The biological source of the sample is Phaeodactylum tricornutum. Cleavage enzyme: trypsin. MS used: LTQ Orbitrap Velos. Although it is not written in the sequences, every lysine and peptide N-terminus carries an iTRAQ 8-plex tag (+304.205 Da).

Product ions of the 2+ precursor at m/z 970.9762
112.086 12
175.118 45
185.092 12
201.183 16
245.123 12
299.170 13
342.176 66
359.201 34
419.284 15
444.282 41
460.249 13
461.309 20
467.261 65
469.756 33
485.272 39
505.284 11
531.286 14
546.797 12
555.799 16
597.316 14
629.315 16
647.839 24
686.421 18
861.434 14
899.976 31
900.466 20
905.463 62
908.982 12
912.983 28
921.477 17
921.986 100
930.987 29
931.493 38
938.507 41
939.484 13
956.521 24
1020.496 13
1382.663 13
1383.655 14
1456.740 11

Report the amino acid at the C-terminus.
R, that is, arginine.

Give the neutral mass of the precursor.
Subtract 1.00728 from the m/z and multiply the result by 2: 1939.938 Da.

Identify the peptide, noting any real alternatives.
RVGS(+79.97)HDATTTATPSR, very high

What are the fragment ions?
112.09 imm(R-NH3), 175.12 y1, 185.09 internal PS, 245.12 y2-NH3, 342.18 y3-NH3, 359.20 y3, 460.25 y4, 461.31 b1, 531.29 y5, 555.80 b8-H3PO4++, 686.42 b4-H3PO4, 905.46 y9, 921.99 parent-H3PO4++, 938.51 b6-H3PO4, 1020.50 y10, 1382.66 y14-H3PO4, 1383.66 y14-H3PO4 M+1